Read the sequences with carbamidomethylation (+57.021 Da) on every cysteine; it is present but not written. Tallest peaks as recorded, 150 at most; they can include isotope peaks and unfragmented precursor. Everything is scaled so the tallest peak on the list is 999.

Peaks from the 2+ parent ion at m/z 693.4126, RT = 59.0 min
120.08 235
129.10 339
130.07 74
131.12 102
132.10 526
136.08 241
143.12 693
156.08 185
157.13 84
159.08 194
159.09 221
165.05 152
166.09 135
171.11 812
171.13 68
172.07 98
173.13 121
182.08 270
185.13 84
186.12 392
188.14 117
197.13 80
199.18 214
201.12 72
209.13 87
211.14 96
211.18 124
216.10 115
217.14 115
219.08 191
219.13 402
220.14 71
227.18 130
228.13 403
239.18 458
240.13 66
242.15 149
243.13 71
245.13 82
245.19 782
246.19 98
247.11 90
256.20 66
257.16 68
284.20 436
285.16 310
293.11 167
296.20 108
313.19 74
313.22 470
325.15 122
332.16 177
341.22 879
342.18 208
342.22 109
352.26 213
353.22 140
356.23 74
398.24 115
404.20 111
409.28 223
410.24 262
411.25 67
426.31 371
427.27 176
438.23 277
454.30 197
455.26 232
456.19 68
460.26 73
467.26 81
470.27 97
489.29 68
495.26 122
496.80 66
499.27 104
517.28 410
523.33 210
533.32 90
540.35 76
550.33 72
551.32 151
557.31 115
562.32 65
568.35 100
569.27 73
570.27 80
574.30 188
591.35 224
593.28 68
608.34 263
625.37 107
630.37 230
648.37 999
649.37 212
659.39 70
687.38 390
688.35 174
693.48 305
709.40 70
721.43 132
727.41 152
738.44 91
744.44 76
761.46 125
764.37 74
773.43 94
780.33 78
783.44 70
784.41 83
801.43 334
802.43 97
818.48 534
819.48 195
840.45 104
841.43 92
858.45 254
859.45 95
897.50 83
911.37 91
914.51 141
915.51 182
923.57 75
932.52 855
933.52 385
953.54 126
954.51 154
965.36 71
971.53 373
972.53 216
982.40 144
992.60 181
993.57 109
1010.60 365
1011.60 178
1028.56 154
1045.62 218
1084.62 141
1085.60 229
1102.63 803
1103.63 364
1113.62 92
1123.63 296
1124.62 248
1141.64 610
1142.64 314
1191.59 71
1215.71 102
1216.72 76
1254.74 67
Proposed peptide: GLIGLNGIGKSMLL
Confidence in the match: confident, 99%
PTMs: none
Calculated mass: 1384.8112 Da
Backbone bonds with an ion: 12 of 13
Taxon: Homo sapiens
Observed mass: 1384.811 Da
Order taken from the database: G1-L2
Ions assigned: y1+ 132.10 | y2+ 245.19 | y5+ 591.35 | y6+ 648.37 | y7+ 761.46 | y8+ 818.48 | y9+ 932.52 | y11+ 1102.63 | y12+ 1215.71 | b2+ 171.11 | b3+ 284.20 | b4+ 341.22 | b5+ 454.30 | b6+ 568.35 | b7+ 625.37 | b10+ 923.57 | b11+ 1010.60 | b12+ 1141.64 | y2-H2O+ 227.18 | y6-H2O+ 630.37 | y7-NH3+ 744.44 | y9-H2O+ 914.51 | y11-H2O+ 1084.62 | y11-NH3+ 1085.60 | b6-H2O+ 550.33 | b6-NH3+ 551.32 | b7-NH3+ 608.34 | b8-NH3+ 721.43 | b11-H2O+ 992.60 | b11-NH3+ 993.57 | b11-H2O++ 496.80 | b12-H2O+ 1123.63 | b12-NH3+ 1124.62 | b12-H2O++ 562.32 | a2+ 143.12 | a3+ 256.20 | a4+ 313.22 | a5+ 426.31 | a6+ 540.35 | NG internal 172.07 | GK internal 186.12 | ML-CO internal 217.14 | SM internal 219.08 | LN internal 228.13 | ML internal 245.13 | GLN internal 285.16 | SML internal 332.16 | GLNG internal 342.18 | GIGK internal 356.23 | IGLN internal 398.24 | GKSM internal 404.20 | KSML internal 460.26 | y2+ iso1 246.19 | b4+ iso1 342.22 | y6+ iso1 649.37 | y8+ iso1 819.48 | y9+ iso1 933.52 | b11+ iso1 1011.60 | y11+ iso1 1103.63 | b12+ iso1 1142.64 | y12+ iso1 1216.72

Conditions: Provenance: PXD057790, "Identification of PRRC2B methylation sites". Derived from Homo sapiens. Experimental condition: strain: HEK 293T; extract: chymotrypsin digest. Protein cleavage by chymotrypsin. MS/MS on Q Exactive, fragmentation by HCD.